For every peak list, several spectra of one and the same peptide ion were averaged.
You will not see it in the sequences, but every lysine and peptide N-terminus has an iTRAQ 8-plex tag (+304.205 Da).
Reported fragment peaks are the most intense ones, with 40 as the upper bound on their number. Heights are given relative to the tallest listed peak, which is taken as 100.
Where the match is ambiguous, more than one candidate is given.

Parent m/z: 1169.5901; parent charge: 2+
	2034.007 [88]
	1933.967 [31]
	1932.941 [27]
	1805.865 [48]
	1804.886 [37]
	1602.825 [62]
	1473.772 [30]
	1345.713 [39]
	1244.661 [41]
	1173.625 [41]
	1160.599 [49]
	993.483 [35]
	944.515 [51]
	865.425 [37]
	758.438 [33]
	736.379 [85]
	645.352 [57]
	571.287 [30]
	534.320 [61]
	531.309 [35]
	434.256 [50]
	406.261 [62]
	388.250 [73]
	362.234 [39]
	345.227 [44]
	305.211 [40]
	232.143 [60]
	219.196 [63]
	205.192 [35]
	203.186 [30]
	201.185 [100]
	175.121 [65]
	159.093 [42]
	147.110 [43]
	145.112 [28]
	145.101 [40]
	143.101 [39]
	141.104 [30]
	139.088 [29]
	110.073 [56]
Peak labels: {"W immonium": 159.093, "y1+": 175.121, "y2+": 232.143, "tag ion": 305.211, "y3+": 345.227, "b1+": 406.261, "y4+": 531.309, "b2+": 534.320, "y5+": 645.352, "b4+": 736.379, "y6+": 758.438, "b5+": 865.425, "y7+": 944.515, "b6+": 993.483, "precursor-H2O++": 1160.599, "y9+": 1173.625, "y10+": 1244.661, "y11+": 1345.713, "y12+": 1473.772, "y13+": 1602.825, "y15+": 1804.886, "y15+ isotope": 1805.865, "y16+": 1932.941, "y16+ isotope": 1933.967}
Candidate sequences:
* TQSDEQTATQWINWLGR, almost certain
PTMs: only the fixed ones
Elemental formula: C95[13C]7H156N29[15N]O33
Theoretical neutral mass: 2337.1656 Da
Share of listed intensity explained: 59%

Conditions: Sample source (organism): Escherichia coli. Fragmentation used: HCD.